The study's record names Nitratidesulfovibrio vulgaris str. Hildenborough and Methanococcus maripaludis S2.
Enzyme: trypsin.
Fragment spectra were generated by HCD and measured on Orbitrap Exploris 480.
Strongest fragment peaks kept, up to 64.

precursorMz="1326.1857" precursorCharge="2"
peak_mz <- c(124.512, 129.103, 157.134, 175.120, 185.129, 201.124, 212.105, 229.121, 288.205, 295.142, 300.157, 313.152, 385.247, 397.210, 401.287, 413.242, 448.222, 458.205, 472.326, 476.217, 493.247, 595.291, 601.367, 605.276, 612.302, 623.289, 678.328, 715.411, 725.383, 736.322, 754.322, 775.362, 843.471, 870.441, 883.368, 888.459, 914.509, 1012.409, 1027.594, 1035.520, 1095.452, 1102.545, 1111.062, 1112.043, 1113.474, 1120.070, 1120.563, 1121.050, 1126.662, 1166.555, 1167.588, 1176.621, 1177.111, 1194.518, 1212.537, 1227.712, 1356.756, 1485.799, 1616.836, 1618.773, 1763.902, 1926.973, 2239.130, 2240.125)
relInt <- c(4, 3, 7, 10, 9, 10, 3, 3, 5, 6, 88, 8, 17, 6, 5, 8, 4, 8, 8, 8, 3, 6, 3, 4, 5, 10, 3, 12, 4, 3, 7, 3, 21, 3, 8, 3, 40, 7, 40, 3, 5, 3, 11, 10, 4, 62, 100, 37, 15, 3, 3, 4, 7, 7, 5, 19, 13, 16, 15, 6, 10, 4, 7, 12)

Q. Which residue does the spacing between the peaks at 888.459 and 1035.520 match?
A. The gap comes to 147.061. The residue that fits is phenylalanine (F), residue mass 147.068.

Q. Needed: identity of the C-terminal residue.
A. Arginine, R.

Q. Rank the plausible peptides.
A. ALDIPGGTYFMEETVLAQNEALLR
Probability: 0.99

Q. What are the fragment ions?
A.
ion	m/z
a_2	157.134
y_1	175.120
b_2	185.129
internal-TV	201.124
internal-PGG	212.105
internal-LD	229.121
y_2	288.205
b_3	300.157
internal-PGGT	313.152
a_4	385.247
y_3	401.287
b_4	413.242
y_4	472.326
internal-PGGTY	476.217
y_5	601.367
internal-PGGTYF	623.289
y_6	715.411
b_8	725.383
y_7	843.471
b_9-H2O	870.441
b_9	888.459
y_8	914.509
y_9	1027.594
b_10	1035.520
y_20-H2O^2	1111.062
y_20^2	1120.070
y_20^2 M+1	1120.563
y_10	1126.662
b_11	1166.555
y_21-H2O^2	1167.588
y_11	1227.712
y_12	1356.756
y_13	1485.799
y_14	1616.836
y_15	1763.902
y_16	1926.973
y_20	2239.130
y_20 M+1	2240.125

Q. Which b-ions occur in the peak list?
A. b2, b3, b4, b8, b9, b10 and b11.

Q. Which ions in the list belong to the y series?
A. y1, y2, y3, y4, y5, y6, y7, y8, y9, y10, y11, y12, y13, y14, y15, y16 and y20.